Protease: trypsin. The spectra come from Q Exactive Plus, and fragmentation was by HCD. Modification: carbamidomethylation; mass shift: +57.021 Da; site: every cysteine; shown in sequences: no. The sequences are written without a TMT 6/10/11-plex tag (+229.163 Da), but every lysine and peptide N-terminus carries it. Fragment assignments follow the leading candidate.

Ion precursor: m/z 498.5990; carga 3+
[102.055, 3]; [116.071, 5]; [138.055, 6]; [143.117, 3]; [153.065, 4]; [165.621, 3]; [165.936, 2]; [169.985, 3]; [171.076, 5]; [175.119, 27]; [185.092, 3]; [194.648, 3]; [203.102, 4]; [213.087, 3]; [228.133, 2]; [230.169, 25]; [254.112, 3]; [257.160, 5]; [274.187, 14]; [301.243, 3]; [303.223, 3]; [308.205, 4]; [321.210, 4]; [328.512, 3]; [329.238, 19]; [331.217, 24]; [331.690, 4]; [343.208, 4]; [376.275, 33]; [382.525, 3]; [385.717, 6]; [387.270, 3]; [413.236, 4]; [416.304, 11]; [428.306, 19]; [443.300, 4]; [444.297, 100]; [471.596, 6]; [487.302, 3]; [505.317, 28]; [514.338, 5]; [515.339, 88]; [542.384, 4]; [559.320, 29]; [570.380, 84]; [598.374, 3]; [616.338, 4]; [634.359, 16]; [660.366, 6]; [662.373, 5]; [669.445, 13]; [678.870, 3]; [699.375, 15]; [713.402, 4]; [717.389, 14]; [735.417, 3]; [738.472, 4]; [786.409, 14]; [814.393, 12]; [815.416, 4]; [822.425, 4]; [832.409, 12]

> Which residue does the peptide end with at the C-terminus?
Arginine, R.

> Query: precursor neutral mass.
1492.775 Da. Working: subtract the proton mass 1.00728 from the m/z, then multiply by 3.

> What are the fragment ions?
175.119 y1, 274.187 y2, 387.270 y3, 559.320 y5, 660.366 y6, 717.389 y7, 832.409 y8, 331.217 b1, 444.297 b2, 515.339 b3, 662.373 b4, 257.160 y2-NH3, 699.375 y7-H2O, 598.374 b4-CH4SO, 713.402 b5-CH4SO, 303.223 a1, 416.304 a2, 230.169 whole tag

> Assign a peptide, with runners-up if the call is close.
TIAM[Oxidation]DGTDGLVR (confidence 0.99)